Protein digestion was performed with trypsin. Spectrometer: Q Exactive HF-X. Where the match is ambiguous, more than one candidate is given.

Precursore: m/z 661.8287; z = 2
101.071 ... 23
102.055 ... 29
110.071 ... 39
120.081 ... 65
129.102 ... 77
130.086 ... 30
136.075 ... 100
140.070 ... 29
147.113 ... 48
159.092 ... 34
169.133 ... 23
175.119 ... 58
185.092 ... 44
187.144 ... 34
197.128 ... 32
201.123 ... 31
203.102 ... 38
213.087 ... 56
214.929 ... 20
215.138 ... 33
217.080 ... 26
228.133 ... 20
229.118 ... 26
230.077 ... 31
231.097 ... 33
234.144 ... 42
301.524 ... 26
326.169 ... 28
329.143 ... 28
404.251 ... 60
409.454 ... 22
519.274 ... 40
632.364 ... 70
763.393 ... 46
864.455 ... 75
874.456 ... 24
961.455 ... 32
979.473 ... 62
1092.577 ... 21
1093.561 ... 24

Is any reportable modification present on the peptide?
No modifications to list.

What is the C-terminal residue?
Lysine, K.

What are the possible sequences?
{"ETLDTMLDGLSK": 0.99}

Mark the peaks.
147.113 = y1 | 234.144 = y2 | 404.251 = y4 | 519.274 = y5 | 632.364 = y6 | 763.393 = y7 | 864.455 = y8 | 979.473 = y9 | 1092.577 = y10 | 231.097 = b2 | 129.102 = y1-H2O | 130.086 = y1-NH3 | 961.455 = y9-H2O | 213.087 = b2-H2O | 326.169 = b3-H2O | 102.055 = a1 | 203.102 = a2 | 187.144 = int. TL-CO | 197.128 = int. TL-H2O | 201.123 = int. LS | 215.138 = int. TL | 217.080 = int. DT | 229.118 = int. LD